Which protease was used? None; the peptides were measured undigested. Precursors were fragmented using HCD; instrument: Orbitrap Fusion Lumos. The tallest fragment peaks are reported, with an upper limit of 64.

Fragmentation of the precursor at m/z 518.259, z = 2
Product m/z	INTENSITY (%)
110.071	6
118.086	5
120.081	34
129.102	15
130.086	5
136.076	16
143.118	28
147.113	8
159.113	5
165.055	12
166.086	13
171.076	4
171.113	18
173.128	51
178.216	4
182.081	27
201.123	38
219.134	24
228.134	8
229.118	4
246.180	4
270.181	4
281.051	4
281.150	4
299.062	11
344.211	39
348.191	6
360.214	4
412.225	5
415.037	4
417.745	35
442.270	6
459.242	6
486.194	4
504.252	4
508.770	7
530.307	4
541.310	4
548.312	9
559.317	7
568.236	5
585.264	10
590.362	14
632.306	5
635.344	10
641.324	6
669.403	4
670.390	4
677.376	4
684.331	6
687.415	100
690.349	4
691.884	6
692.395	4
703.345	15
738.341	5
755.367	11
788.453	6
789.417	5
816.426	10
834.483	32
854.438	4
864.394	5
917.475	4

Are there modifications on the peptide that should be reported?
Nope.

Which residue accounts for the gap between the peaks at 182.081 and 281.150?
Gap of 99.069 observed, consistent with residue mass 99.068 for valine (V).

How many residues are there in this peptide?
9 residues long.

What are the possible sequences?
{"AVVDQQNVY": "99%"}

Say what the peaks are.
136.076	imm(Y)
143.118	a2+
171.113	b2+
182.081	y1+
270.181	b3+
281.150	y2+
641.324	b6+
738.341	b7-NH3+
755.367	b7+
854.438	b8+

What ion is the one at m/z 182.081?
At m/z 182.081 the ion is y1+, which denotes the last residue (Y), charge 1+.